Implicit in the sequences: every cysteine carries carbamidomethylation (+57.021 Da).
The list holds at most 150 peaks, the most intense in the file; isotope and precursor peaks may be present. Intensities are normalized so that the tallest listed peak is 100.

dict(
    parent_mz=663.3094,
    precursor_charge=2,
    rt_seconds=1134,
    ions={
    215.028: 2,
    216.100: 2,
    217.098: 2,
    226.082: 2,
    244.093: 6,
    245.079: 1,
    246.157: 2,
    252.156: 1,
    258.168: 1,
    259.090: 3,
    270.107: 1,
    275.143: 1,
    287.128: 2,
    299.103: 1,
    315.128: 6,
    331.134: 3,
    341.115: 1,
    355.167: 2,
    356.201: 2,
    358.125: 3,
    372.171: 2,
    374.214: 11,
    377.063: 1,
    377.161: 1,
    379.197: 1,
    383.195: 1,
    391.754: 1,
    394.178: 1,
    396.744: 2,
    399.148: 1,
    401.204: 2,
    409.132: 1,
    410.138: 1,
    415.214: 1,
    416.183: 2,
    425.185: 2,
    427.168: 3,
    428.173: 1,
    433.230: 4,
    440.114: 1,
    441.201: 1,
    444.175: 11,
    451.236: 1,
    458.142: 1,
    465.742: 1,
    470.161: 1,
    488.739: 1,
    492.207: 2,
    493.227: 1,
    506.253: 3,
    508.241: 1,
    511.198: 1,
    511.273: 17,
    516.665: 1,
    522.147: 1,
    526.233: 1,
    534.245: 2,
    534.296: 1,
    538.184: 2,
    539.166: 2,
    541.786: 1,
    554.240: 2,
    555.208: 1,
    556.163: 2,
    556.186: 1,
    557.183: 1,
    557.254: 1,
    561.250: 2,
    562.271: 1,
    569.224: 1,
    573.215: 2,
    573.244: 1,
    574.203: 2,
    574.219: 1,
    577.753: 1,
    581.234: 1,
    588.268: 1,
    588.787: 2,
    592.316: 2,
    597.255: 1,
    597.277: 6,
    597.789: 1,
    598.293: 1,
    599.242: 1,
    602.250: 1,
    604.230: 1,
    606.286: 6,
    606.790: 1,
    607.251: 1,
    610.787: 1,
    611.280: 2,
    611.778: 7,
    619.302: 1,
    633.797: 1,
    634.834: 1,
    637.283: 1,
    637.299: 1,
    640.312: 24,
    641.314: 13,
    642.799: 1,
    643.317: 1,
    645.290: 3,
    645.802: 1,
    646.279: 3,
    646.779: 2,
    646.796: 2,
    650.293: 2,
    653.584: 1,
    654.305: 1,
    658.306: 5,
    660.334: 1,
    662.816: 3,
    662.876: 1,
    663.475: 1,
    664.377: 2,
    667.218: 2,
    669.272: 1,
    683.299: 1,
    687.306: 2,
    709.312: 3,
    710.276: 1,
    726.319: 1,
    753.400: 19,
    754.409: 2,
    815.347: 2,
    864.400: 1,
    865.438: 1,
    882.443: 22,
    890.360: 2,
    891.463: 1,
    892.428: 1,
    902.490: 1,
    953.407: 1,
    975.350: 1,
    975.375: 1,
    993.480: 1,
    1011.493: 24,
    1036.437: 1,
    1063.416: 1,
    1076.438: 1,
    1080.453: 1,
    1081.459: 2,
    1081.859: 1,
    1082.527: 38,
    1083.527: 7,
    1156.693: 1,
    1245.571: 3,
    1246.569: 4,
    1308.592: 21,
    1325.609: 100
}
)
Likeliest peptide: NEAEELEHQAR - confident
Modified residues: none
Chemical formula: C53H84N18O22
Theoretical neutral mass: 1324.6008 Da
Error: +2.6 ppm
Bond coverage: 9 of 10
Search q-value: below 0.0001
Source protein: DNA polymerase III subunit alpha (dnaE1, B8GWS6)
Residues: 295-305
Protein's organism: Caulobacter vibrioides
Assigned peaks: 216.100 is a_2, 226.082 is b_2-H2O, 244.093 is b_2, 246.157 is y_2, 259.090 is int. EE, 315.128 is b_3, 356.201 is y_3-H2O, 374.214 is y_3, 444.175 is b_4, 506.253 is y_8++, 511.273 is y_4, 555.208 is b_5-H2O, 556.186 is b_5-NH3, 573.215 is b_5, 574.219 is b_5 13C, 597.277 is y_10-H2O++, 606.286 is y_10++, 606.790 is y_10++ 13C, 640.312 is y_5, 641.314 is y_5 13C, 654.305 is prec-H2O++, 669.272 is b_6-NH3, 753.400 is y_6, 754.409 is y_6 13C, 815.347 is b_7, 882.443 is y_7, 993.480 is y_8-H2O, 1011.493 is y_8, 1063.416 is b_9-NH3, 1080.453 is b_9, 1082.527 is y_9, 1083.527 is y_9 13C, 1325.609 is prec

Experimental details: Origin (species): Caulobacter vibrioides NA1000. Sample details: strain: NA1000; material: whole cells. Enzyme used for proteolysis: trypsin. Which instrument? timsTOF Pro.